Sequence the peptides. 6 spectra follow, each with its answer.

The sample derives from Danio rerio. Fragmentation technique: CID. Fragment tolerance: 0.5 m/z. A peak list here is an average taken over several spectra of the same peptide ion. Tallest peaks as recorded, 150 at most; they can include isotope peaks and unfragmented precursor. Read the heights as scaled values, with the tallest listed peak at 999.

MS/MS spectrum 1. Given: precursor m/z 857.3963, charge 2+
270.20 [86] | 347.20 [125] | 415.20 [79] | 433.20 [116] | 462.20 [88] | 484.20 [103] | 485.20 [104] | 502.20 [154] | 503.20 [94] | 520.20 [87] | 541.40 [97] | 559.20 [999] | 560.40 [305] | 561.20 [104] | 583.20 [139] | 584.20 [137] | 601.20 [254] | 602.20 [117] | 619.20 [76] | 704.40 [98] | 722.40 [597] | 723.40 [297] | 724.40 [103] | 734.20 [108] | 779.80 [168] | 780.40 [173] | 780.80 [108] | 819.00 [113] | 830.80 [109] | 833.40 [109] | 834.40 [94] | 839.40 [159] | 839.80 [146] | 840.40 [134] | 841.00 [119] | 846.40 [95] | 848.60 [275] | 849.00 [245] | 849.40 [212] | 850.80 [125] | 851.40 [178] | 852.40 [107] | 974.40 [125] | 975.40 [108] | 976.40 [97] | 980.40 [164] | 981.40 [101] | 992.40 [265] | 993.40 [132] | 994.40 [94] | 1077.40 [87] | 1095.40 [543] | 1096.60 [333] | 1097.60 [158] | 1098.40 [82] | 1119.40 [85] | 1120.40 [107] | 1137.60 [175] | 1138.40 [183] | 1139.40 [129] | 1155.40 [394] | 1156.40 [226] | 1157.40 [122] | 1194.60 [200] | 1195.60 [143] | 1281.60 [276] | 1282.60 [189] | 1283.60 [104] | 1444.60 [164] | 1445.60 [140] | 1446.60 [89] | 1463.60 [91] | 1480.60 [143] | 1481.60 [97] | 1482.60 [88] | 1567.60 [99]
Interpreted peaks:
mz,ion
347.20,y3 +LSK
462.20,y4 +D
559.20,y5 +P
722.40,y6 +Y
851.40,y7 +E
980.40,y8 +E
1095.40,y9 +D
1194.60,y10 +V
1281.60,y11 +S
1444.60,y12 +Y
779.80,y13++ +N
270.20,b2 +(ac)-LN
433.20,b3 +Y
520.20,b4 +S
619.20,b5 +V
734.20,b6 +D
992.40,b8 +EE
1155.40,b9 +Y
1480.60,b12 +PDL
1567.60,b13 +S
833.40,y7-H2O
1077.40,y9-H2O
415.20,b3-H2O
502.20,b4-H2O
601.20,b5-H2O
846.40,b7-NH3
974.40,b8-H2O
1138.40,b9-NH3
1463.60,b12-NH3
848.60,precursor-H2O++
723.40,y6 isotope
852.40,y7 isotope
981.40,y8 isotope
993.40,b8 isotope
1096.60,y9 isotope
1139.40,b9-NH3 isotope
1156.40,b9 isotope
1195.60,y10 isotope
1282.60,y11 isotope
1445.60,y12 isotope
1481.60,b12 isotope
Candidate: (ac)-LNYSVDEEYPDLSK [secure]
Calculated mass: 1712.7781 Da
Share of listed intensity explained: 65%
Residues the ladder does not order: none

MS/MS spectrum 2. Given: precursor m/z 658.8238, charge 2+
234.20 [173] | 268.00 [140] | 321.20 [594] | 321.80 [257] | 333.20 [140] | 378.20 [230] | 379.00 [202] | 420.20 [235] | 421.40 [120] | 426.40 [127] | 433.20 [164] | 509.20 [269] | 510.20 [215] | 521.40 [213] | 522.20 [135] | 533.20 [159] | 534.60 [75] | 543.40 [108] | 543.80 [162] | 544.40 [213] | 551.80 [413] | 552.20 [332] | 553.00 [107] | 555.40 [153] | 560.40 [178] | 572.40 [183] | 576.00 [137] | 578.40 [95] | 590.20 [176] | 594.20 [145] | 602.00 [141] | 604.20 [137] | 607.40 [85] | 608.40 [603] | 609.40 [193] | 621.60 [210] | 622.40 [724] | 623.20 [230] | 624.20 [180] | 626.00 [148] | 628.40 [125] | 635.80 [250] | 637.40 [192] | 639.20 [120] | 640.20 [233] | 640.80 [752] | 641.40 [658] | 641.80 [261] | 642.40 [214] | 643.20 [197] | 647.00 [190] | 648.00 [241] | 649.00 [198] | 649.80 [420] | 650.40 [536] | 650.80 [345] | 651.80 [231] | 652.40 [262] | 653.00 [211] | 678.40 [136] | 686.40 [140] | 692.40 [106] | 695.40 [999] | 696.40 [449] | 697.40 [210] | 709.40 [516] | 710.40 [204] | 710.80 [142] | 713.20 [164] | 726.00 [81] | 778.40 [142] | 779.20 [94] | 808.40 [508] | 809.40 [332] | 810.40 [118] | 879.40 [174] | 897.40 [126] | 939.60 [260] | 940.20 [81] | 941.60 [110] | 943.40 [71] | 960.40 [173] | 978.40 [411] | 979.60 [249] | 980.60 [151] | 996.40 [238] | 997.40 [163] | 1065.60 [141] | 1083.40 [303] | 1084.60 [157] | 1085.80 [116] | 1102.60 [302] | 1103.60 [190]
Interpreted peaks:
mz,ion
234.20,y2 +SK
321.20,y3 +S
420.20,y4 +V
521.40,y5 +T
608.40,y6 +S
695.40,y7 +S
808.40,y8 +L
939.60,y9 +M
1102.60,y10 +Y
551.80,y10++
378.20,b3 +DVY
509.20,b4 +M
622.40,b5 +L
709.40,b6 +S
897.40,b8 +ST
1083.40,b10 +VS
678.40,y7-NH3
778.40,b7-H2O
879.40,b8-H2O
649.80,precursor-H2O++
609.40,y6 isotope
696.40,y7 isotope
710.40,b6 isotope
809.40,y8 isotope
1103.60,y10 isotope
Candidate: DVYMLSSTVSSK [secure]
Calculated mass: 1315.6330 Da
Share of listed intensity explained: 40%
Residues the ladder does not order: D1-V2, S11-K12

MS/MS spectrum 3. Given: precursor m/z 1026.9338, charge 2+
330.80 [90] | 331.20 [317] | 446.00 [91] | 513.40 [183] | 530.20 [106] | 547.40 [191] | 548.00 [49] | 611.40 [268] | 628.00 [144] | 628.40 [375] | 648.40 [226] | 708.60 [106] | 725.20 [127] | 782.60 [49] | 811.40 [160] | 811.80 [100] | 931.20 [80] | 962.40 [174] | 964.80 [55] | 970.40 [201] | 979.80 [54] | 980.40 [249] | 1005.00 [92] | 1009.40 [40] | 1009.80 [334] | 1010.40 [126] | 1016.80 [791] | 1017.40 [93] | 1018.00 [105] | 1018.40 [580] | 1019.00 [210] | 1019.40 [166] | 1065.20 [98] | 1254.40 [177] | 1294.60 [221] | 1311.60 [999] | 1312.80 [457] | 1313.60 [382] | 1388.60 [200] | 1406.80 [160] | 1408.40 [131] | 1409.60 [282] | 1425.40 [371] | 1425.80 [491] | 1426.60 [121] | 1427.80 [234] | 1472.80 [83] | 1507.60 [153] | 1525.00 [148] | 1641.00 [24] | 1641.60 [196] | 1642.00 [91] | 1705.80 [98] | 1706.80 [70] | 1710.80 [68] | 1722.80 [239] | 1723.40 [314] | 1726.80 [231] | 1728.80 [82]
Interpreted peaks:
mz,ion
331.20,y3 +PSK
547.40,y5 +TD
648.40,y6 +T
811.40,y7 +Y
1254.40,y10 +PWC(cam)
628.00,y10++
1311.60,y11 +G
1425.80,y12 +N
1525.00,y13 +V
1726.80,y15 +SD
628.40,b6
1722.80,b15
530.20,y5-NH3
1294.60,y11-NH3
611.40,b6-NH3
725.20,b7-NH3
782.60,b8-NH3
1388.60,b12-NH3
1705.80,b15-NH3
1018.40,precursor-H2O++
1706.80,b15-NH3 isotope
Candidate: NPDSDVNGPWC(cam)YTTDPSK [secure]
Calculated mass: 2051.8531 Da
Share of listed intensity explained: 45%
Residues the ladder does not order: N1-D3, S4-D5, P9-C11, T14-D15, P16-K18

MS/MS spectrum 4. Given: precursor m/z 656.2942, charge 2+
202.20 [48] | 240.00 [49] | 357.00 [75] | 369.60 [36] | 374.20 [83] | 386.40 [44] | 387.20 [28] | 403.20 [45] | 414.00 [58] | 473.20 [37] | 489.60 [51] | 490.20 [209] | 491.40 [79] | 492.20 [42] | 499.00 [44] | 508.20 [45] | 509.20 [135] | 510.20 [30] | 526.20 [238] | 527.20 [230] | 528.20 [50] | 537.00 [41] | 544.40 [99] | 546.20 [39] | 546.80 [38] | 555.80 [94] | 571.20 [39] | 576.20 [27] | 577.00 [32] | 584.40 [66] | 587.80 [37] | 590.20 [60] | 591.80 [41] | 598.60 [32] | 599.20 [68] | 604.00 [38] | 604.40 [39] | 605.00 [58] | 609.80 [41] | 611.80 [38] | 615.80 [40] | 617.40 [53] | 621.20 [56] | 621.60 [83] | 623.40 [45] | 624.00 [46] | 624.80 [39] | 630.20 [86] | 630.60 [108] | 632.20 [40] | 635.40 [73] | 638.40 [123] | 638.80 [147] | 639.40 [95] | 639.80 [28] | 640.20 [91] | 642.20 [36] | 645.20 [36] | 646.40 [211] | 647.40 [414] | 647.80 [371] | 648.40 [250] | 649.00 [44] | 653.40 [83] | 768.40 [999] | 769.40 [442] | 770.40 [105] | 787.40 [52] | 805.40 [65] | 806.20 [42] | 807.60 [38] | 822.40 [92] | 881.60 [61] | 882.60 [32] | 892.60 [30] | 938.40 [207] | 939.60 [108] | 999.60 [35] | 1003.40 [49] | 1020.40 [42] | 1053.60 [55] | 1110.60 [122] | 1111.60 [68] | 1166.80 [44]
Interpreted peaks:
mz,ion
490.20,y4
653.40,y5 +Y
768.40,y6 +D
938.40,y8 +GI
1053.60,y9 +D
1110.60,y10 +G
555.80,y10++
202.20,b2 +NS
374.20,b4 +GD
544.40,b6 +GI
822.40,b8 +DY
635.40,y5-H2O
526.20,b6-H2O
805.40,b8-NH3
1020.40,b10-NH3
647.40,precursor-H2O++
491.40,y4 isotope
769.40,y6 isotope
939.60,y8 isotope
1111.60,y10 isotope
Candidate: NSGDGIDYSQQK [secure]
Calculated mass: 1310.5739 Da
Share of listed intensity explained: 46%
Residues the ladder does not order: N1-S2, G5-I6, S9-K12

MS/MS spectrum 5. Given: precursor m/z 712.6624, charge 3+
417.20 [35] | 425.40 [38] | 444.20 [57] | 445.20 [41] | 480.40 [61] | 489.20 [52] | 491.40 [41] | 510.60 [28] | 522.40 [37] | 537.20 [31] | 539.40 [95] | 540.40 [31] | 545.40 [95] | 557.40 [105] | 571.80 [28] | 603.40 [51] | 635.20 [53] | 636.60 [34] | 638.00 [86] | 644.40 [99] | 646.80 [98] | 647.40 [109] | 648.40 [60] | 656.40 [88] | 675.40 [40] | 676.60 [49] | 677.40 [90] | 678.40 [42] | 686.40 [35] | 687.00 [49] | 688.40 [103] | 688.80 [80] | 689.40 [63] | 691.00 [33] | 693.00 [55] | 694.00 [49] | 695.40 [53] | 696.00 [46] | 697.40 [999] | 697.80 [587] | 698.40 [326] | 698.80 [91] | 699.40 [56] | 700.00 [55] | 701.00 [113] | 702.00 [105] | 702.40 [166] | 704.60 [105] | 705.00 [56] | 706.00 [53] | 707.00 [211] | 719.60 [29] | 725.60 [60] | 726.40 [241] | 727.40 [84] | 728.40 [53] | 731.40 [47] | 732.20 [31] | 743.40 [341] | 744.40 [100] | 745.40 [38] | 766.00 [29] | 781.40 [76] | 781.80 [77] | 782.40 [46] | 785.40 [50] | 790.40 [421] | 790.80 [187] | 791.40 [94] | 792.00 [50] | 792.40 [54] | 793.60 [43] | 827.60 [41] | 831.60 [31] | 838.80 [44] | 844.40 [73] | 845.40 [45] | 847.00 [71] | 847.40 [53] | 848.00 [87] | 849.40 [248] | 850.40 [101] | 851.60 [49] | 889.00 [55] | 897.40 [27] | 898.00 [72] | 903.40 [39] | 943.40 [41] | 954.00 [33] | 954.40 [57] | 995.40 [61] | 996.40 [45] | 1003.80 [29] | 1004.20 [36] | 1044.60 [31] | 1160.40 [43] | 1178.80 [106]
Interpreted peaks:
mz,ion
491.40,y4
677.40,y6 +GE
849.40,y8 +GD
646.80,y12++
697.40,y13++ +T
790.40,y14++ +W
444.20,b4
557.40,b5 +L
743.40,b6 +W
844.40,b7 +T
644.40,b11++
638.00,y12-H2O++
688.40,y13-H2O++
539.40,b5-H2O
726.40,b6-NH3
707.00,precursor-H2O+++
540.40,b5-H2O isotope
678.40,y6 isotope
727.40,b6-NH3 isotope
744.40,b6 isotope
845.40,b7 isotope
850.40,y8 isotope
Candidate: DNLTLWTSDIQGDGEEQSK [secure]
Calculated mass: 2134.9655 Da
Share of listed intensity explained: 42%
Residues the ladder does not order: D1-T4, S8-Q11, G12-D13, G14-E15, E16-K19

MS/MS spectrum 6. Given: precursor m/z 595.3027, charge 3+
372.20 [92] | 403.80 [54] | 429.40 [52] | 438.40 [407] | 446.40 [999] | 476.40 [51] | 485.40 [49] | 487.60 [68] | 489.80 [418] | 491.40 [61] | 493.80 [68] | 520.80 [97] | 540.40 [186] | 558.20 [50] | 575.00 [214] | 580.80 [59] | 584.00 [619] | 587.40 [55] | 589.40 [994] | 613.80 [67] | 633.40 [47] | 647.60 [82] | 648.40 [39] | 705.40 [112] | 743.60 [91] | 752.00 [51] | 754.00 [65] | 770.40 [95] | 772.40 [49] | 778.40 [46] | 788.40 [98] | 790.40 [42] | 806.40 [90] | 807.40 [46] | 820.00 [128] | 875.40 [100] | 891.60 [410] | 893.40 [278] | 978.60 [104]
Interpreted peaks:
mz,ion
647.60,y5
891.60,y7 +PF
446.40,y7++
978.60,y8 +S
489.80,y8++
613.80,y10++ +FT
558.20,b5
705.40,b6 +F
806.40,b7 +T
403.80,b7++
893.40,b8 +S
788.40,b7-H2O
875.40,b8-H2O
438.40,b8-H2O++
540.40,y9++ or b5-H2O
589.40,precursor-H2O+++
648.40,y5 isotope
807.40,b7 isotope
Candidate: IEDLSFTSPFC(cam)LQVK [probable]
Calculated mass: 1782.8862 Da
Share of listed intensity explained: 68%
Residues the ladder does not order: I1-S5, P9-F10, C11-K15